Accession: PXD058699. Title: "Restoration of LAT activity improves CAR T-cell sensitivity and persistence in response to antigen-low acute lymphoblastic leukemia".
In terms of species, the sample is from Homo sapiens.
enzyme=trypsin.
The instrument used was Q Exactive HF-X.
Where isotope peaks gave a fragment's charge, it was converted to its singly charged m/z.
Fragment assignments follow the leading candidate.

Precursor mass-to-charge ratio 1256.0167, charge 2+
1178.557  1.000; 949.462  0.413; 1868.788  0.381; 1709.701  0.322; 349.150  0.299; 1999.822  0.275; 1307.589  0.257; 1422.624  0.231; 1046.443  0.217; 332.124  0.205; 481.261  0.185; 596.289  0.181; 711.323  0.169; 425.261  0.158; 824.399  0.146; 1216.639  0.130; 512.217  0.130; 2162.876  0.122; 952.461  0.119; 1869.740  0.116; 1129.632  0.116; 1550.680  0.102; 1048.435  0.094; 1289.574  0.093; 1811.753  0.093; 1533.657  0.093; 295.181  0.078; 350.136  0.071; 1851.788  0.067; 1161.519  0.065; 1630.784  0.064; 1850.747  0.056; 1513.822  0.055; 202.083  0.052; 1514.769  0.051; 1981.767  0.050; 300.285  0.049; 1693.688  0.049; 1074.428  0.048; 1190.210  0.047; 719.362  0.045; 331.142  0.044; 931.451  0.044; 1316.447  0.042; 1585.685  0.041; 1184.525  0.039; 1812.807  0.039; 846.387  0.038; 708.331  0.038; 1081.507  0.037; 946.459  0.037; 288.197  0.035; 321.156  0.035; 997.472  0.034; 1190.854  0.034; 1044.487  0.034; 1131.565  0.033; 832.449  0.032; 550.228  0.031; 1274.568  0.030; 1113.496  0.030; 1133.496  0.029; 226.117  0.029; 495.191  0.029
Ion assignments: y2 +NR[Label:13C(6)] (295.181), y3 +W (481.261), y4 +D (596.289), y5 +D (711.323), y6 +L (824.399), y7 +Q (952.461), y8 +E (1081.507), y9 +P (1178.557), y10 +E (1307.589), y11 +D (1422.624), y12 +Q (1550.680), y14 +TC[Carbamidomethyl] (1811.753), y15 +G (1868.788), y16 +M (1999.822), y17 +Y (2162.876), b2 +NS (202.083), b3 +F (349.150), b4 +Y (512.217), y9-NH3 (1161.519), y10-H2O (1289.574), y12-NH3 (1533.657), y13-NH3 (1693.688), y15-H2O (1850.747), y15-NH3 (1851.788), b3-H2O (331.142), b3-NH3 (332.124), b4-NH3 (495.191), b11-NH3 (1316.447), a3 (321.156)
Leading candidate: NSFYMGTC[Carbamidomethyl]QDEPEQLDDWNR[Label:13C(6)]
Estimated probability: 99%
PTMs: carbamidomethylation on C8 and a heavy SILAC label on R20; Calculated mass: 2510.0210 Da; Precursor error: -0.9 ppm; Protein: Nuclear mitotic apparatus protein 1 (NUMA1, Q14980); Precursor neutral mass: 2510.019 Da